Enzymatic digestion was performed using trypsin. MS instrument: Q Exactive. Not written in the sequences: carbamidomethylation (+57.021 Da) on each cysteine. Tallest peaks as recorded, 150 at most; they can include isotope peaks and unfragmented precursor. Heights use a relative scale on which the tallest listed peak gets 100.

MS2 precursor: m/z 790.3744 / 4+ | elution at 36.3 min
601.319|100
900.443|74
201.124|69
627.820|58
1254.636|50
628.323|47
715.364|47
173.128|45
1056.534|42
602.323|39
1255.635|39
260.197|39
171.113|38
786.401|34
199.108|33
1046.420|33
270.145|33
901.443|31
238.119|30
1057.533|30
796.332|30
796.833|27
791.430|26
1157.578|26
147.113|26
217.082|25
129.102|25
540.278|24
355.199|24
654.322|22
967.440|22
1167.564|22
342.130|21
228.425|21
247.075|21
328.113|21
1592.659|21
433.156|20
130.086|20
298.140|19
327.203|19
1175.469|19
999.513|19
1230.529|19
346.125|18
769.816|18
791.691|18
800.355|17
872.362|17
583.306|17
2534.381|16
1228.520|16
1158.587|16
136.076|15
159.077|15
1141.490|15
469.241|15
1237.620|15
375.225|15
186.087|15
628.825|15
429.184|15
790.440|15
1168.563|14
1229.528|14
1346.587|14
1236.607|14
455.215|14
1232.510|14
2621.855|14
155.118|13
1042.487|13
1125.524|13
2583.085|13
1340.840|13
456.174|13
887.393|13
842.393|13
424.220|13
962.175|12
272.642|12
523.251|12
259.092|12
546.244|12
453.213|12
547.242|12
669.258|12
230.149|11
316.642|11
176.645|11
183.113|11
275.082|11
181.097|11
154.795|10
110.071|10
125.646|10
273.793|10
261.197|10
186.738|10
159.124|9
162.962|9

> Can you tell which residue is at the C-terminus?
Lysine [K].

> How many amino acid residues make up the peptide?
31 residues long.

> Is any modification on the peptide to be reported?
No.

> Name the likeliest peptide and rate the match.
#1 LSSEESSSGSSHAVMDISLPTGVNANPEDLK - 99%

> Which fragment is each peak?
* 110.071 = immonium H
* 129.102 = y1-H2O
* 130.086 = y1-NH3
* 147.113 = y1
* 159.077 = internal TG
* 171.113 = internal AV
* 173.128 = a2
* 181.097 = internal PT-H2O
* 183.113 = b2-H2O
* 186.087 = internal NA
* 199.108 = internal PT
* 201.124 = b2
* 217.082 = internal SE
* 247.075 = internal MD
* 259.092 = internal EE
* 260.197 = y2
* 261.197 = y2 13C
* 270.145 = b3-H2O
* 328.113 = internal SEE-H2O
* 342.130 = internal PED
* 346.125 = internal SEE
* 355.199 = internal PTGV
* 375.225 = y3
* 433.156 = internal SSEE
* 455.215 = internal PEDL
* 456.174 = internal NPED
* 469.241 = internal PTGVN
* 540.278 = internal PTGVNA
* 546.244 = b5
* 583.306 = y5-H2O
* 601.319 = y5
* 602.323 = y5 13C
* 627.820 = y12++
* 628.323 = y12++ 13C
* 628.825 = y12++ 13C2
* 715.364 = y6
* 786.401 = y7
* 796.332 = b16++
* 796.833 = b16++ 13C
* 887.393 = b18-H2O++
* 900.443 = y8
* 901.443 = y8 13C
* 999.513 = y9
* 1056.534 = y10
* 1057.533 = y10 13C
* 1157.578 = y11
* 1158.587 = y11 13C
* 1228.520 = b13-H2O
* 1229.528 = b13-H2O 13C
* 1230.529 = b13-H2O 13C2
* 1254.636 = y12
* 1255.635 = y12 13C